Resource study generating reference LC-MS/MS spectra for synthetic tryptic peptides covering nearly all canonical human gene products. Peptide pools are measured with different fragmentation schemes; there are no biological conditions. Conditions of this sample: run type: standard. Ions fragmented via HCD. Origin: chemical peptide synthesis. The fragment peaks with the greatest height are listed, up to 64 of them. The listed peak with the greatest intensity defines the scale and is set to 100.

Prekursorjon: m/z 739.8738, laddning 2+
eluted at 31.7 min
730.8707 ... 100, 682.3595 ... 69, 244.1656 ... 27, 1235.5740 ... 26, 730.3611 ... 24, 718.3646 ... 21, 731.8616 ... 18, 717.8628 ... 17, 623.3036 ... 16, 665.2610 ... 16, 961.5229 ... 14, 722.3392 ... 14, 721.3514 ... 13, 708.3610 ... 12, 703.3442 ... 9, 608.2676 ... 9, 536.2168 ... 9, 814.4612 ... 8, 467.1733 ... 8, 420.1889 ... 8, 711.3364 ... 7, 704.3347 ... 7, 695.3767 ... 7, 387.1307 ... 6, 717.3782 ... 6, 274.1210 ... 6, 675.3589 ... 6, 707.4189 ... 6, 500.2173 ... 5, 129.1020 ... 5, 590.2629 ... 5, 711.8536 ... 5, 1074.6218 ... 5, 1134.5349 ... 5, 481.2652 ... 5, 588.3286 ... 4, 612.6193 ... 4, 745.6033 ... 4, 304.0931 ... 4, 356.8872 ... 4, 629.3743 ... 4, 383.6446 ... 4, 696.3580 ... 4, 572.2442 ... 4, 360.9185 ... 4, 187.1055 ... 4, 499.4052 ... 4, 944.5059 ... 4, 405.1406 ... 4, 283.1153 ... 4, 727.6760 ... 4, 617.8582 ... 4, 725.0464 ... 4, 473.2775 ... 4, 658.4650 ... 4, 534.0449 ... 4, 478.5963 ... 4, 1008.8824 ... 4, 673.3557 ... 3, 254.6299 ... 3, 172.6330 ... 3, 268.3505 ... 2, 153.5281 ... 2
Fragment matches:
244.1656  y(2)
473.2775  y(4)
629.3743  y(5)
814.4612  y(7)
961.5229  y(8)
481.2652  y(8) 2+
1074.6218  y(9)
588.3286  y(10) 2+
682.3595  y(12) 2+
304.0931  b(3)
405.1406  b(4)
1134.5349  b(10)
1235.5740  b(11)
129.1020  y(1)-H2O
944.5059  y(8)-NH3
673.3557  y(12)-H2O 2+
387.1307  b(4)-H2O
500.2173  b(5)-H2O
730.8707  prec-H2O 2+
What it could be:
- DGMTIFGQRQTPK - 99%
Formula: C63H103N19O20S
Calculated mass: 1477.7347 Da
Error: -1.1 ppm
Bonds covered: 9 of 12
Residues the ladder does not order: G2-M3, G7-Q8, P12-K13